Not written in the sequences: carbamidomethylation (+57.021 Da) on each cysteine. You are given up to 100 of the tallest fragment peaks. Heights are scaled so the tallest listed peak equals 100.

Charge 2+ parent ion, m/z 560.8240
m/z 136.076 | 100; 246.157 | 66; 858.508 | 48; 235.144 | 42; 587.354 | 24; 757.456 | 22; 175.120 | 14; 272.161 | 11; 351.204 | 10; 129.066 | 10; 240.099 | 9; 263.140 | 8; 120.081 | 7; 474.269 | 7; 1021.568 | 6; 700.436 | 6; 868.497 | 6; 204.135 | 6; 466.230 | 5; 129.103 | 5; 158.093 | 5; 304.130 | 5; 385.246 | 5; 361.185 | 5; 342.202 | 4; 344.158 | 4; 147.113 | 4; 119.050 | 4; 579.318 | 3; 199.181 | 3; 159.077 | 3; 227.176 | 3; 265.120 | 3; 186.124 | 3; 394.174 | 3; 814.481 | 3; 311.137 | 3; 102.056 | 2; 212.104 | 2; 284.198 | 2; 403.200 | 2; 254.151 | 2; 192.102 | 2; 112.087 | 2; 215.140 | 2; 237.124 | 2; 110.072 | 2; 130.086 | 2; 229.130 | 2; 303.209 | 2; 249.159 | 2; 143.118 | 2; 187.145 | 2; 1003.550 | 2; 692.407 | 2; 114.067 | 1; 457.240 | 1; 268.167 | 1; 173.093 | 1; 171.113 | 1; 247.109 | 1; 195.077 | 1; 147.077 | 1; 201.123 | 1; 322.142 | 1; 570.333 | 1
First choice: VYTGILIDAR
Confidence in the match: secure
Mods: none; Theoretical neutral mass: 1119.6288 Da; Error: +4.1 ppm; Bonds covered: 9 of 9; From protein: OmpA-like domain-containing protein (HMPREF9195_02018, A0AA87NKH6); Protein positions: 157-166
Marked peaks: [(112.087, "R-NH3 immonium"), (136.076, "Y immonium"), (143.118, "int GI-CO"), (158.093, "y1-NH3"), (159.077, "int TG"), (171.113, "int GI"), (175.120, "y1"), (199.181, "int IL-CO"), (227.176, "int IL"), (229.130, "y2-NH3"), (235.144, "a2"), (237.124, "int YT-CO"), (246.157, "y2"), (247.109, "int YT-H2O"), (254.151, "int TGI-H2O"), (263.140, "b2"), (265.120, "int YT"), (272.161, "int TGI"), (284.198, "int GIL"), (304.130, "int YTG-H2O"), (322.142, "int YTG"), (342.202, "int LID"), (344.158, "y3-NH3"), (361.185, "y3"), (385.246, "int TGIL"), (403.200, "b4-H2O"), (457.240, "y4-NH3"), (474.269, "y4"), (570.333, "y5-NH3"), (587.354, "y5"), (700.436, "y6"), (757.456, "y7"), (858.508, "y8"), (1021.568, "y9")]

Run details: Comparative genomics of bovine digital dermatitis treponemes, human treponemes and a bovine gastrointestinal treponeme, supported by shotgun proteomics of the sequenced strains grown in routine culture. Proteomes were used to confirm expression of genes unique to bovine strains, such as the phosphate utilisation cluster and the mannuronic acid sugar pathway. Experimental condition: material: cell pellet. Proteins were digested with trypsin. MS used: Q Exactive.